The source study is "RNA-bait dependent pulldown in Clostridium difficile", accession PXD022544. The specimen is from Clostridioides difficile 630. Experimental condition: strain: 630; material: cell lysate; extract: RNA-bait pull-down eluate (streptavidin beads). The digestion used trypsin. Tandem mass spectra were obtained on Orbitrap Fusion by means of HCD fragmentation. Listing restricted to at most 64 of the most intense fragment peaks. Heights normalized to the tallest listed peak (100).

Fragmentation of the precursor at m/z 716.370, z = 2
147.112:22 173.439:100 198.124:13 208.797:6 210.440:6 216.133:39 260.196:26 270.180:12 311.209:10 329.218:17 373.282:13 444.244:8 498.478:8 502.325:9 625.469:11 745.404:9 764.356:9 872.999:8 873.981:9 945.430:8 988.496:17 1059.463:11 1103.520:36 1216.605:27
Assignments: y1+ at 147.112 | y2+ at 260.196 | y3+ at 373.282 | y4+ at 502.325 | y6+ at 745.404 | y8+ at 988.496 | y9+ at 1103.520 | y10+ at 1216.605 | b2+ at 216.133 | b3+ at 329.218 | b4+ at 444.244 | b9+ at 1059.463 | b2-H2O+ at 198.124 | b3-H2O+ at 311.209
Proposed peptides:
* SKLDENNEEILK (prob. 0.99)
Explained intensity: 59%
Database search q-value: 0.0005
Protein match: Transcriptional regulator, MerR family (CD630_35830, Q181I6)
Position in protein: 70-81
Organism: Clostridioides difficile
Stretches of unproven order: S1-K2, E5-N6, N7-E8